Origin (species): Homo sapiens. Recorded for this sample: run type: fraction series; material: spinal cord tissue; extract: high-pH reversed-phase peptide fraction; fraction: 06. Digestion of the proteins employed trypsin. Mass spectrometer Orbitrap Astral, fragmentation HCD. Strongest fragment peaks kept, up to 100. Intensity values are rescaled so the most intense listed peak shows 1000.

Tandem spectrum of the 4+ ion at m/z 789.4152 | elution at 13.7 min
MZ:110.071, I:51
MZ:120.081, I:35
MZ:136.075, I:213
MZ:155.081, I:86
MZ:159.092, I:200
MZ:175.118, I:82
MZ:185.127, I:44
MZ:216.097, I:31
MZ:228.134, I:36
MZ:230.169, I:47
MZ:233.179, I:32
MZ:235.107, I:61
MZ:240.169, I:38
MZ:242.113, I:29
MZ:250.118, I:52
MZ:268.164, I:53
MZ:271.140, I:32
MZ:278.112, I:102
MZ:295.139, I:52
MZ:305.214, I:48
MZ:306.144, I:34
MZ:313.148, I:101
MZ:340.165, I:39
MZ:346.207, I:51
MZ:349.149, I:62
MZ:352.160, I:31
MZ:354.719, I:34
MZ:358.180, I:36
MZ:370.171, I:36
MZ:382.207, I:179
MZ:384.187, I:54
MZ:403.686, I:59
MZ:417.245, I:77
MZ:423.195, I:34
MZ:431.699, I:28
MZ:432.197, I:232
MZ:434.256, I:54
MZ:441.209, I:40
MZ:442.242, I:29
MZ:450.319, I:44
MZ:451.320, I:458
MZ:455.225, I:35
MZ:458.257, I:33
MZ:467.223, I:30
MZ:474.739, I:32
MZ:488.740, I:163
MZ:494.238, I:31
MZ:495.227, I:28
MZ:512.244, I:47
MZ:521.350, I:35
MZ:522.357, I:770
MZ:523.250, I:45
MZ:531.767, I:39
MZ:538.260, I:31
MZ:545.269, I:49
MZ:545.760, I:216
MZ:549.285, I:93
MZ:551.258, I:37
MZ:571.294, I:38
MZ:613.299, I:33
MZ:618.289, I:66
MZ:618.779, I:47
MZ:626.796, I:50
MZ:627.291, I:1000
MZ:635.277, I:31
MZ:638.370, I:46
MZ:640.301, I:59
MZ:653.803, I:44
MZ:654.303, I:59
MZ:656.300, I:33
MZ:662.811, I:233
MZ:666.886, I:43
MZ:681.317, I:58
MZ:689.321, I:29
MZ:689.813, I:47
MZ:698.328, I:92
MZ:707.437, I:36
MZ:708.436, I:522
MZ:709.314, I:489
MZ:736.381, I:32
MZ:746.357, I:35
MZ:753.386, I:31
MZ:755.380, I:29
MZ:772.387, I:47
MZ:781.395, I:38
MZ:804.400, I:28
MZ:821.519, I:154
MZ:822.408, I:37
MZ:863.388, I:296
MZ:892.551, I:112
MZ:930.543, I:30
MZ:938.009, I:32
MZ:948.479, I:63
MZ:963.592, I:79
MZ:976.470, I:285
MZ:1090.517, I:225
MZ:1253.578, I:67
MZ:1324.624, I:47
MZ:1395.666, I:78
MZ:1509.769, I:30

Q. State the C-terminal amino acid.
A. Lysine, K.

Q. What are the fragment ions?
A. y1 +K[+304.2071] = 451.320; y2 +A = 522.357; y3 +W = 708.436; y3²⁺ = 354.719; y4 +L = 821.519; y5 +A = 892.551; y6 +A = 963.592; y9²⁺ +PSQ = 638.370; y10²⁺ +G = 666.886; b1 +[+304.2071]-E = 434.256; b2 +D = 549.285; b3 +C[+57.0215] = 709.314; b5 +PG = 863.388; b6 +L = 976.470; b7 +N = 1090.517; b8 +Y = 1253.578; b9 +A = 1324.624; b10 +A = 1395.666; y3-NH3²⁺ = 346.207; a3 = 681.317; a6 = 948.479; int PG = 155.081; int AL = 185.127; int SQ = 216.097; int LN = 228.134; int YA = 235.107; int GPS = 242.113; int NY-CO = 250.118; int PGL = 268.164; int QAA = 271.140; int NY = 278.112; int PSQ-H2O = 295.139; int YAA = 306.144; int PSQ = 313.148; int NYA = 349.149; int GPSQ = 370.171; int PGLN = 382.207; int PSQA = 384.187; int AALW = 442.242; int PSQAA = 455.225; int PGLNY = 545.269; Y immonium = 136.075; W immonium = 159.092; tag ion = 305.214

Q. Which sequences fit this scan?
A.
1) [+304.2071]-EDC[+57.0215]PGLNYAALVSGAGPSQAALWAK[+304.2071], probability 0.99

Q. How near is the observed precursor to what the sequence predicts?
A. Referenced to the computed m/z of 789.4176, the error is -3.1 ppm.

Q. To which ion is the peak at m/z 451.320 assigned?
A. The peak at m/z 451.320 comes from y1, that is, the last residue (K), charge 1+.

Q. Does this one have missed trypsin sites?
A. No missed cleavages.

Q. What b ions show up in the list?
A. b1, b2, b3, b5, b6, b7, b8, b9 and b10.